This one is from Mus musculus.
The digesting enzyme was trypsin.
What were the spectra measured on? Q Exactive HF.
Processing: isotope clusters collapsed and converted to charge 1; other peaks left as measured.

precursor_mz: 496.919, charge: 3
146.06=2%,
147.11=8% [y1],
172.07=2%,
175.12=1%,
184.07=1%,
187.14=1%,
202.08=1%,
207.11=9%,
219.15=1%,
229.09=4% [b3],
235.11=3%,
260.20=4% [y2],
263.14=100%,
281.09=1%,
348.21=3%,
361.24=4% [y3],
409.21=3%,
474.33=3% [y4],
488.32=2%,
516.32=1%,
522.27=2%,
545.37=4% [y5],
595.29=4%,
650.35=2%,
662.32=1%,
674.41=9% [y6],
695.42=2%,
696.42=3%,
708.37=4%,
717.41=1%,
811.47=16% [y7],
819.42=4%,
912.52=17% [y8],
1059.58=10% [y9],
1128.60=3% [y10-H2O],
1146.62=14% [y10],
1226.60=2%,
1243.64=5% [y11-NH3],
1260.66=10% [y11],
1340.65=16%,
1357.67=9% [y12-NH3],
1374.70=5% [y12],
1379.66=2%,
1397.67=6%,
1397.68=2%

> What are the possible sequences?
GGNNSFTHEALTLK
Chance of being right: 99%

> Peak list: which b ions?
b3.

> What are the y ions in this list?
y1, y2, y3, y4, y5, y6, y7, y8, y9, y10, y11 and y12.